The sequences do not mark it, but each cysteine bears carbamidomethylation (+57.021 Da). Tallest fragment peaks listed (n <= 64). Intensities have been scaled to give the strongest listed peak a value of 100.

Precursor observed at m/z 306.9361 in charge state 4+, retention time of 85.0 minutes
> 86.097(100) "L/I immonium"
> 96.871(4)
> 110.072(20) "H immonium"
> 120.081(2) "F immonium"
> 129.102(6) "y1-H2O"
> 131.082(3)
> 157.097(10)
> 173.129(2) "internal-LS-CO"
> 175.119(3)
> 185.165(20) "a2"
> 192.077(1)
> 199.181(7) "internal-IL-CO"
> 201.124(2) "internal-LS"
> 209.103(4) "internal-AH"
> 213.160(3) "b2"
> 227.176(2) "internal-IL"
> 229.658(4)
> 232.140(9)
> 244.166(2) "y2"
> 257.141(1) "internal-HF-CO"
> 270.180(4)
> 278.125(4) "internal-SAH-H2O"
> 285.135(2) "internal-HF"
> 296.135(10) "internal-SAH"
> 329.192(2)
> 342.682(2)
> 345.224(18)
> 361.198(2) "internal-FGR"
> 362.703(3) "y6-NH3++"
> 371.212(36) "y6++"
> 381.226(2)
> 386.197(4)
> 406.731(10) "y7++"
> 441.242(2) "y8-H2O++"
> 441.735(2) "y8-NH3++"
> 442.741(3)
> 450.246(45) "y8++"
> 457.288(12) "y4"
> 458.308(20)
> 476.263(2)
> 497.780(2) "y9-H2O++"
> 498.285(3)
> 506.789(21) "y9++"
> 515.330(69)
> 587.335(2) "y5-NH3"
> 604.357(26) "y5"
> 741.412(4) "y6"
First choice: VILSAHFGRPK - almost certain
Formula: C57H93N17O13
Precursor mass error: +1.2 ppm
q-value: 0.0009
Order not fixed by the main ion series: V1-I2, G8-R9, P10-K11

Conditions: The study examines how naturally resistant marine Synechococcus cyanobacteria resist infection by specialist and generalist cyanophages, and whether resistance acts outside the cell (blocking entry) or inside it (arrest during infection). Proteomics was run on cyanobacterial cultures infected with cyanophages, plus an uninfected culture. Experimental condition: organism: Synechococcus; treatment: cyanophage infection. Enzyme: trypsin. Note that the data were acquired on Q Exactive with HCD fragmentation.